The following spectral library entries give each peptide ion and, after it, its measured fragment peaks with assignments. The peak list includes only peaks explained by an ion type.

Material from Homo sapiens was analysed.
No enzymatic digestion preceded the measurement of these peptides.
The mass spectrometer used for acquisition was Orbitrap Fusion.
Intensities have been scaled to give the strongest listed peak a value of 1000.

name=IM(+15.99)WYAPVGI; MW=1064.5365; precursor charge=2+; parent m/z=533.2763
     mass       int Annotation
-----------------------------
  877.437      1000       b7+
  681.312       623       b5+
  189.125       550       y2+
   86.096       487   Imm-L/I
  132.103       292       y1+
  261.129       285       b2+
  934.455       248       b8+
  385.248       228       y4+
  610.276       199       b4+
  524.276       122 precursor-H2O++
  447.207       120       b3+
  456.286       112       y5+
  778.364       102       b6+
  568.230       100 internal M(+15.99)WYA
  197.129        89 b2-CH4SO+
  653.315        86       a5+
  334.124        72 internal M(+15.99)W
  497.188        68 internal M(+15.99)WY
  159.092        53     Imm-W
Confidence: 99%